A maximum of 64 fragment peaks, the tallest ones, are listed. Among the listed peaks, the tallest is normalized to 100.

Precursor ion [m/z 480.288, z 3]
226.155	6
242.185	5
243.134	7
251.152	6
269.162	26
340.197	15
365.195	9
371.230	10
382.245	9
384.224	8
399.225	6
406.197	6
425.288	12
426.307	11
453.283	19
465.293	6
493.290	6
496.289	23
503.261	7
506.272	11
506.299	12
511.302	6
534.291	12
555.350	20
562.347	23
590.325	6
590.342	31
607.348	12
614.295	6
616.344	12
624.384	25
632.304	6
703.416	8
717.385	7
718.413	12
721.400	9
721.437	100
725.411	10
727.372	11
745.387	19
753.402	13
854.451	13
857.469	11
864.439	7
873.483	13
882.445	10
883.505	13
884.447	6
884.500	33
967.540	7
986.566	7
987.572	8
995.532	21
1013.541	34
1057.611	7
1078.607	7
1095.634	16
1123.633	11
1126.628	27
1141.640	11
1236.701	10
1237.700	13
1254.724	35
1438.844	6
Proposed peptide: ALKIEYPKNIHL (99%)
Formula: C68H111N17O17 | Theoretical neutral mass: 1437.8344 Da | Backbone bonds with an ion: 9 of 11 | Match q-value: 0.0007
Peak identities: 269.162 = y2, 382.245 = y3, 496.289 = y4, 624.384 = y5, 721.437 = y6, 884.500 = y7, 1013.541 = y8, 1126.628 = y9, 1254.724 = y10, 426.307 = b4, 555.350 = b5, 718.413 = b6, 1057.611 = b9, 251.152 = y2-H2O, 995.532 = y8-H2O, 1236.701 = y10-H2O, 1237.700 = y10-NH3, 1438.844 = prec, 226.155 = int PK, 242.185 = int LK, 243.134 = int IE, 340.197 = int PKN, 365.195 = int NIH, 371.230 = int KIE, 406.197 = int IEY, 453.283 = int PKNI, 493.290 = int KNIH, 503.261 = int YPKN, 534.291 = int KIEY, 590.342 = int PKNIH

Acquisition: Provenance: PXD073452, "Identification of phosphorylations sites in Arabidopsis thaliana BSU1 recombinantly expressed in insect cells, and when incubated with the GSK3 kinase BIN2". The sample material stems from Arabidopsis thaliana. Proteolysis was carried out with chymotrypsin.